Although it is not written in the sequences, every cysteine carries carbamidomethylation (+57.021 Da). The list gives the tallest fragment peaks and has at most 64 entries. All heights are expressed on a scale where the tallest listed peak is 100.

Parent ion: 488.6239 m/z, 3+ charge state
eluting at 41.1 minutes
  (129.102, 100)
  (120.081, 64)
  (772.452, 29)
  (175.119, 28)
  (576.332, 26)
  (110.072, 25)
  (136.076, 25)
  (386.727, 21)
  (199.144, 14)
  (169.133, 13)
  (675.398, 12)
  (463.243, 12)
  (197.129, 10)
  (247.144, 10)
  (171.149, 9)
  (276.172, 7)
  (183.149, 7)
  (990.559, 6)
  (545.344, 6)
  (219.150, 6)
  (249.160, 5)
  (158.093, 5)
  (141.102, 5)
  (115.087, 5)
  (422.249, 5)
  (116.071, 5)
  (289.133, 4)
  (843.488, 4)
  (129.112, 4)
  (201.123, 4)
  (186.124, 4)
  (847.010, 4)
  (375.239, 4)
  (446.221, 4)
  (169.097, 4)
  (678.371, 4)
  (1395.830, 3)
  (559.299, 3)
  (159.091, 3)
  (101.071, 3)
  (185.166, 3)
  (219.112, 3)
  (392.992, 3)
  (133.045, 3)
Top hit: FKVVFAPVICKR
Assignment confidence: 98%
Error: +1.1 ppm; Explained intensity: 60%; Cleavages seen: 9 of 11; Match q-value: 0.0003; Protein: Latent transforming growth factor beta binding protein 3 (Ltbp3, A0A8I6AVC5); Location: 59-70; Order not shown by the fragments: F1-K2, C10-K11
Fragment annotation:
- imm(F), 120.081
- imm(R), 129.112
- imm(C(cam)), 133.045
- int(AP-CO), 141.102
- y1-NH3, 158.093
- int(AP), 169.097
- int(PV-CO), 169.133
- int(VV-CO), 171.149
- y1, 175.119
- int(PV), 197.129
- int(VV), 199.144
- int(FA), 219.112
- int(VF-CO), 219.150
- int(VF), 247.144
- b2, 276.172
- int(CK), 289.133
- b3, 375.239
- y6²⁺, 386.727
- y7²⁺, 422.249
- y3-NH3, 446.221
- y3, 463.243
- y4-NH3, 559.299
- y4, 576.332
- y5, 675.398
- y6, 772.452
- y7, 843.488
- y8, 990.559

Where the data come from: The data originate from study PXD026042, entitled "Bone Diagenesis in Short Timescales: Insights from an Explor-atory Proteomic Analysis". This one is from Rattus rattus. Experimental condition: material: limb bone; extract: acid-insoluble guanidine hydrochloride extract. The proteins had been digested by trypsin. Acquisition was done on Q Exactive HF.